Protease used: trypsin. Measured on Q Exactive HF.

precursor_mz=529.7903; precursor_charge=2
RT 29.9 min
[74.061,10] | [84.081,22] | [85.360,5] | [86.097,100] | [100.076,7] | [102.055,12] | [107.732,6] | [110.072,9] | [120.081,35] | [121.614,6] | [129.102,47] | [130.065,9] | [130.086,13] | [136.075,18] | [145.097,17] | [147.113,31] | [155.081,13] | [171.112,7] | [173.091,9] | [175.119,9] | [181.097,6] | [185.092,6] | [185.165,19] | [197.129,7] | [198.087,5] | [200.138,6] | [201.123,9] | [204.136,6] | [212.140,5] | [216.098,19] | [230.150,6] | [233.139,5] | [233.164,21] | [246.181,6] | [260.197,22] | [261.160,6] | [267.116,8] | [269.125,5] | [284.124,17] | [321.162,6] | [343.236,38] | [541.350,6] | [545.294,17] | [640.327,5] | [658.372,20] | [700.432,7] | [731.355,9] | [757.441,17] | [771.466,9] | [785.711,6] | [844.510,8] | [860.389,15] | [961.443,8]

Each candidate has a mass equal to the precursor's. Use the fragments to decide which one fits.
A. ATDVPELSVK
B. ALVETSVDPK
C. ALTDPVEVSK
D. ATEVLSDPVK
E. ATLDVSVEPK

Answer: D
Matched fragment ions of the b and y series: 4 for A, 2 for B, 2 for C, 7 for D and 3 for E.

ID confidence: almost certain
Peak assignments: y1 at 147.11; y2 at 246.18; y3 at 343.24; y5 at 545.29; y6 at 658.37; y7 at 757.44; b2 at 173.09; y1-18 at 129.10; y1-17 at 130.09; b2-18 at 155.08; b3-18 at 284.12; a2 at 145.10; int. PV at 197.13; int. LS at 201.12; immonium T at 74.06; immonium K-17 at 84.08; immonium L/I at 86.10; immonium E at 102.06